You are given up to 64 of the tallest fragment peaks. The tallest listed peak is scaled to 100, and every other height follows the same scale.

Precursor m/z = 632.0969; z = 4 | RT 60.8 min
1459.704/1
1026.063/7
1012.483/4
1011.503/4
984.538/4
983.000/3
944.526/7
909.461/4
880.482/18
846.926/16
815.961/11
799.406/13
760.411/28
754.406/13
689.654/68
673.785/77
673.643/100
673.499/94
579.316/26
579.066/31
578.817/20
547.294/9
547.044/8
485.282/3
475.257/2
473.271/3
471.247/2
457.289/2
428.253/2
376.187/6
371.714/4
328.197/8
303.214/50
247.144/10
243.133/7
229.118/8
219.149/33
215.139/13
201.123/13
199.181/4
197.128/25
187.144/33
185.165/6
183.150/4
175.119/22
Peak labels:
175.119 y1
219.149 a2
247.144 b2
376.187 b3
475.257 b4
760.411 y19^3
815.961 y14^2
880.482 y15^2
944.526 y16^2
1026.063 y17^2
Possible peptides:
  FVEVYKEAHLLALQIESHSRR 90%
Elemental formula: C114H181N33O32; Precursor mass error: +1.4 ppm; Share of listed intensity explained: 18%; Backbone bonds with an ion: 7 of 20; Protein match: G2 and S phase-expressed protein 1 (Gtse1, Q8R080); Location: 80-100; Species: Mus musculus; Neutral mass: 2524.358 Da; Order not shown by the fragments: F1-V2, A8-R20

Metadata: Derived from Mus musculus. The peptides come from proteins digested with trypsin. Fragmentation: HCD; instrument: Q Exactive HF-X.